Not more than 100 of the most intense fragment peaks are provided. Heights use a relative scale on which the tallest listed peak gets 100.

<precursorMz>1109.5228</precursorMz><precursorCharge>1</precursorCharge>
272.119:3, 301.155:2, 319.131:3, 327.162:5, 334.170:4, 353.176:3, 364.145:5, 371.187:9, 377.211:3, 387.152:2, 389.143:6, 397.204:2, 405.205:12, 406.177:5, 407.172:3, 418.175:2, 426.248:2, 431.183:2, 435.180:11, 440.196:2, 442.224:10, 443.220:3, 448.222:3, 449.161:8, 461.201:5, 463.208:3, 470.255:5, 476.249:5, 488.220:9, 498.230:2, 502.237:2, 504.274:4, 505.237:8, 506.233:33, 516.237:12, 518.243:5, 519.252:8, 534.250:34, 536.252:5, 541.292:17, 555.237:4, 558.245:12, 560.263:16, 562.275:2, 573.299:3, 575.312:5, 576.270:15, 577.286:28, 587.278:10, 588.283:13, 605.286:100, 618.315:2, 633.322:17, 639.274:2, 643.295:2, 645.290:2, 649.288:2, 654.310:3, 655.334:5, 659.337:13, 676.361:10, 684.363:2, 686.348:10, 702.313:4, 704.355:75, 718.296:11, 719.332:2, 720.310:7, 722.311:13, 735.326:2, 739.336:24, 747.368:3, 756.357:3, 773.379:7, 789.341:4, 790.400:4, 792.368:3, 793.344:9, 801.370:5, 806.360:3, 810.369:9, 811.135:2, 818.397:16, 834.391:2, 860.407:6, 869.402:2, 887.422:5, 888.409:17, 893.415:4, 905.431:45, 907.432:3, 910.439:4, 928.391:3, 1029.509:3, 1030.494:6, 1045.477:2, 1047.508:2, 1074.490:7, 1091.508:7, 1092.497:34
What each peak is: 505.237 [y4]; 576.270 [y5 +A]; 739.336 [y6 +Y]; 810.369 [y7 +A]; 371.187 [b4]; 534.250 [b5 +Y]; 605.286 [b6 +A]; 704.355 [b7 +V]; 818.397 [b8 +N]; 905.431 [b9 +S]; 722.311 [y6-NH3]; 792.368 [y7-H2O]; 793.344 [y7-NH3]; 516.237 [b5-H2O]; 587.278 [b6-H2O]; 686.348 [b7-H2O]; 801.370 [b8-NH3]; 887.422 [b9-H2O]; 888.409 [b9-NH3]; 577.286 [a6]; 676.361 [a7]; 790.400 [a8]; 1091.508 [parent-H2O]; 1092.497 [parent-NH3]; 334.170 [int VAY]; 405.205 [int AVAY]; 448.222 [int YAVN]
Assignment: EAVAYAVNSW
Reliability: 0.99
Mass error: -3.1 ppm
Cleavages seen: 7 of 9
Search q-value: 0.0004
From protein: Antigen peptide transporter 1 (TAP1, Q03518)
Residues: 404-413
Taxon: Homo sapiens
Neutral mass: 1108.516 Da

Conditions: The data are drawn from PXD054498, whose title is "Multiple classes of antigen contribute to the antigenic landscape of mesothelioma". Taxon: Homo sapiens. The sample: material: pleural effusion cells; clinical group: epithelioid malignant pleural mesothelioma; extract: HLA class I peptides (W6/32 immunoprecipitation). The analysis was done without digesting the sample with a protease. Measured on Bruker Daltonics timsTOF series.